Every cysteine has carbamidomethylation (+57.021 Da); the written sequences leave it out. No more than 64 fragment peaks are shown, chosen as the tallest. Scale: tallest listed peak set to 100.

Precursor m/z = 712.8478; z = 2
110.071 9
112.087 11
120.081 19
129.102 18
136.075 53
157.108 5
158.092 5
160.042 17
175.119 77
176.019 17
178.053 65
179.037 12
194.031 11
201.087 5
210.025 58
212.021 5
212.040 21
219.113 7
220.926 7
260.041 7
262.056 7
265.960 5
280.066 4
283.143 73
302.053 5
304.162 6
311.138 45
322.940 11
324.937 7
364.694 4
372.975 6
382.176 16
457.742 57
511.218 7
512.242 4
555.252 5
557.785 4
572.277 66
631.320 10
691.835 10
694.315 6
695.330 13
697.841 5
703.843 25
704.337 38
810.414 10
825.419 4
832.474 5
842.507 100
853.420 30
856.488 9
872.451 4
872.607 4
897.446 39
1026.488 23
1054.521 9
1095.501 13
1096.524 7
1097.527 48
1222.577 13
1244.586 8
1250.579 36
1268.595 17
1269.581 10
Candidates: {"YFAESVRPGNER": 0.99}
Monoisotopic mass: 1423.6844 Da
Precursor mass error: -2.4 ppm
Share of listed intensity explained: 59%
Bonds covered: 8 of 11
Observed mass: 1423.681 Da
Residues the ladder does not order: S5-V6, P8-N10
Interpreted peaks: imm R-NH3 112.087; imm F 120.081; imm Y 136.075; y1-H2O 157.108; y1-NH3 158.092; y1 175.119; internal AE 201.087; internal FA 219.113; a2 283.143; y2 304.162; b2 311.138; y6^2 364.694; b3 382.176; y8^2 457.742; b4 511.218; y5-NH3 555.252; y10^2 557.785; y5 572.277; y11^2 631.320; p-H2O^2 703.843; p-NH3^2 704.337; y7-NH3 810.414; a7 825.419; b7 853.420; y8-NH3 897.446; y9-NH3 1026.488; y10-NH3 1097.527; a11 1222.577; b11 1250.579

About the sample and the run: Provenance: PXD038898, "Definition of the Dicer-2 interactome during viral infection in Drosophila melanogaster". Taxonomy: Drosophila melanogaster. Protein digestion was performed with trypsin. Recorded on Q Exactive.